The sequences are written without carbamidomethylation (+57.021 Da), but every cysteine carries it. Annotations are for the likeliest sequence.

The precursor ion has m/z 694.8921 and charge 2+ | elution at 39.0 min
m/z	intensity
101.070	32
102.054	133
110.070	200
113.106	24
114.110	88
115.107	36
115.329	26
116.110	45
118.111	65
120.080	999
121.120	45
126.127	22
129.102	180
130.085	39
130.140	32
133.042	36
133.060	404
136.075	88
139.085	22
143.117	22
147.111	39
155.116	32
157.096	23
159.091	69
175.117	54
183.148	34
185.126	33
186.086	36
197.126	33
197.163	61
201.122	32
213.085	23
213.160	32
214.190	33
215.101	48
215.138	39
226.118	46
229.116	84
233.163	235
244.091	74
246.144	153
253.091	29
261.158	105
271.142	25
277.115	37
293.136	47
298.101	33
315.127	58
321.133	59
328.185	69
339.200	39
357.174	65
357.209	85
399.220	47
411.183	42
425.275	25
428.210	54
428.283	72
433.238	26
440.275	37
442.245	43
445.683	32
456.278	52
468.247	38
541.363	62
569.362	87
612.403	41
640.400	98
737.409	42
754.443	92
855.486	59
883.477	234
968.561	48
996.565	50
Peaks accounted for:
imm F	120.080
y1	133.060
int(LF-CO)	233.163
b8	883.477
y2	246.144
imm E	102.054
int(LF)	261.158
b6	640.400
b7	754.443
b5	569.362
b3	357.209
y2-NH3	229.116
int(NE)	244.091
a4	428.283
int(LDV)	328.185
int(NEL)	357.174
a8	855.486
int(ANE)	315.127
int(LANE)	428.210
b4	456.278
b9	996.565
int(DV)	215.101
int(DVLA)	399.220
b8^2	442.245
b7-NH3	737.409
a6	612.403
b3-H2O	339.200
int(AN)	186.086
a2	214.190
int(LA)	185.126
int(VL)	213.160
b8-H2O^2	433.238
Candidate: KLDVLANELFIN, high, 99%
Elemental formula: C64H105N15O19; Error: -1.1 ppm; Bonds covered: 9 of 11; Protein: Fructose-1,6-bisphosphatase (CSKR_102723, A0A8T1LTZ9); Position in protein: 81-92; Peptide ends: one end was not made by the enzyme

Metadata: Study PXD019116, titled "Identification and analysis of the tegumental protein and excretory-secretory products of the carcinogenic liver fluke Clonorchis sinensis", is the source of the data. Organisms in this study: Rattus norvegicus and Clonorchis sinensis. Proteins were proteolysed with trypsin. Spectra were acquired on LTQ Orbitrap Elite.